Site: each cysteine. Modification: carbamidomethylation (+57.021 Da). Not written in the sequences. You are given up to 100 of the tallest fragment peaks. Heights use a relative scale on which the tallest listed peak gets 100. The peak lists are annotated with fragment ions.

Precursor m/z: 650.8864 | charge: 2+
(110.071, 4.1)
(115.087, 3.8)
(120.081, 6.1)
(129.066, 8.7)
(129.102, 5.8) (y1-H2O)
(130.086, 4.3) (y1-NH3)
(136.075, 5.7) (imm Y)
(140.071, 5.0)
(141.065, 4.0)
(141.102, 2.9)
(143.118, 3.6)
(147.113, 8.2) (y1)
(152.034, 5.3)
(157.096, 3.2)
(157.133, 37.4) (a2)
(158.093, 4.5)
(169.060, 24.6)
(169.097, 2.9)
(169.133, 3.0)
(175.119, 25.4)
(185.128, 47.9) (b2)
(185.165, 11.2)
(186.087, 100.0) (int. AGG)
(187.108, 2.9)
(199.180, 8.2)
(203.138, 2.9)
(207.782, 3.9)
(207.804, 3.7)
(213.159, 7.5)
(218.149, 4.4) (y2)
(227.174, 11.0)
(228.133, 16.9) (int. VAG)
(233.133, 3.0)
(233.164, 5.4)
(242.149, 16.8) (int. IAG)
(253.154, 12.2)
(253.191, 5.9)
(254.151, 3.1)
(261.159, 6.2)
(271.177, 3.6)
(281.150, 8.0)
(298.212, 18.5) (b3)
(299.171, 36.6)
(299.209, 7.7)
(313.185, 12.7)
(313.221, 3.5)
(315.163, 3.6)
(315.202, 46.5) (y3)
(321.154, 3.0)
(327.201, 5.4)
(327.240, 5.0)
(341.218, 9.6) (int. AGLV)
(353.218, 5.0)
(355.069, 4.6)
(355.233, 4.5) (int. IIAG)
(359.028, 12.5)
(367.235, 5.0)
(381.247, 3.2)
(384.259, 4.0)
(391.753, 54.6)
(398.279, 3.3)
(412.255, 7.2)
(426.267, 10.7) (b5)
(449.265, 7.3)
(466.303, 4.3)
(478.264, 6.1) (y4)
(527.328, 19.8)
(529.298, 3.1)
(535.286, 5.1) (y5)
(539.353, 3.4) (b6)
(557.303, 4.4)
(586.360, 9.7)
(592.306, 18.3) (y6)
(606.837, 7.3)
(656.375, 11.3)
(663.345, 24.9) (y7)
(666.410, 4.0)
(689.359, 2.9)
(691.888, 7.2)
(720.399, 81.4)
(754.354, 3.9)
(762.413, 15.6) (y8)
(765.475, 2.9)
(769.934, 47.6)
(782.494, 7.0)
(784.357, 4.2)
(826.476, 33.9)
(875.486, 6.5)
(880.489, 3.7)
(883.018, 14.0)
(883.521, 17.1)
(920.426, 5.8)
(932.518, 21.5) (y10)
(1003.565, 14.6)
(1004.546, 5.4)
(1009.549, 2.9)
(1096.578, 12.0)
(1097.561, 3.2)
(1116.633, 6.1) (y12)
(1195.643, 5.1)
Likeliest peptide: AIIAGLVAGGYPAK
Conf.: high
Elemental formula: C61H101N15O16
Calculated monoisotopic mass: 1299.7551 Da
Precursor mass error: +2.4 ppm
Cleavages seen: 12 of 13
Order not shown by the fragments: A1-I2

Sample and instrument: Digestion enzyme: trypsin. Instrument: Q Exactive (fragmentation by HCD).